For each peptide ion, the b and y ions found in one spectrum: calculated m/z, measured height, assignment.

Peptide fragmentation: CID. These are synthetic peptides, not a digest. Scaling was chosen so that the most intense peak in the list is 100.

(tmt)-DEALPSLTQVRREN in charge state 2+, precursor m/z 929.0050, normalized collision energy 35
345.197 16 b1+
418.204 1 y3+
474.240 11 b2+
545.277 12 b3+
600.328 2 y10++
656.870 2 y11++
658.361 19 b4+
692.389 11 y12++
720.406 3 b11++
755.414 2 b5+
756.910 100 y13++
798.457 40 b12++
842.446 12 b6+
862.978 43 b13++
902.480 10 y7+
955.530 2 b7+
1015.564 1 y8+
1056.578 3 b8+
1184.636 3 b9+
1199.649 6 y10+
1283.704 2 b10+
1312.733 1 y11+
1383.770 2 y12+
1439.806 4 b11+
1512.813 4 y13+

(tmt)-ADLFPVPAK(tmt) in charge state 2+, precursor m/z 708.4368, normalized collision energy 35
301.207 5 b1+
376.276 19 y1+
416.234 44 b2+
447.313 3 y2+
500.823 4 y7++
529.318 33 b3+
544.366 68 y3+
643.434 5 y4+
676.387 100 b4+
740.487 66 y5+
773.440 7 b5+
872.508 25 b6+
887.555 21 y6+
1000.639 20 y7+
1040.598 4 b8+
1115.666 5 y8+

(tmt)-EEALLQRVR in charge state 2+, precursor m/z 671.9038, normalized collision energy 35
274.187 16 y2+
359.213 52 b1+
392.761 4 y6++
428.280 20 y7++
430.288 24 y3+
488.255 100 b2+
492.801 72 y8++
535.314 64 b7++
558.347 24 y4+
559.292 92 b3+
584.848 44 b8++
784.515 16 y6+
785.461 52 b5+
855.552 88 y7+
913.519 28 b6+
984.595 28 y8+
1069.620 24 b7+
1168.689 52 b8+

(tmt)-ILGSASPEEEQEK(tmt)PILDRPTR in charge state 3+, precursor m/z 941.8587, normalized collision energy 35
343.254 8 b1+
373.219 10 y3+
456.338 7 b2+
484.288 1 y8++
513.360 4 b3+
529.320 30 y4+
600.392 5 b4+
644.347 2 y5+
662.917 12 y9++
671.429 7 b5+
727.438 2 y10++
757.432 2 y6+
758.461 8 b6+
791.467 8 y11++
855.514 2 b7+
855.989 12 y12++
870.516 1 y7+
920.510 32 y13++
929.004 5 b13++
967.568 4 y8+
984.556 7 b8+
985.031 2 y14++
1033.558 8 y15++
1034.072 3 b15++
1077.074 5 y16++
1090.614 5 b16++
1112.592 6 y17++
1113.599 5 b9+
1148.128 100 b17++
1156.108 5 y18++
1184.619 21 y19++
1226.178 5 b18++
1241.161 17 y20++
1242.641 8 b10+
1274.705 1 b19++
1324.826 10 y9+
1370.700 2 b11+
1499.743 6 b12+
1581.927 1 y11+
1840.013 2 y13+
1954.053 1 b14+

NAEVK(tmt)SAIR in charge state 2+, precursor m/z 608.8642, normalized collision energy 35
175.119 15 y1+
186.087 7 b2+
223.640 11 y4++
288.203 5 y2+
315.130 12 b3+
359.240 4 y3+
386.232 7 b5++
402.269 9 y5++
414.198 16 b4+
429.748 10 b6++
446.272 23 y4+
451.803 100 y6++
465.266 6 b7++
516.324 40 y7++
521.808 9 b8++
551.843 53 y8++
771.456 19 b5+
803.530 48 y5+
858.488 11 b6+
902.598 13 y6+
929.525 25 b7+
1031.641 7 y7+
1042.609 66 b8+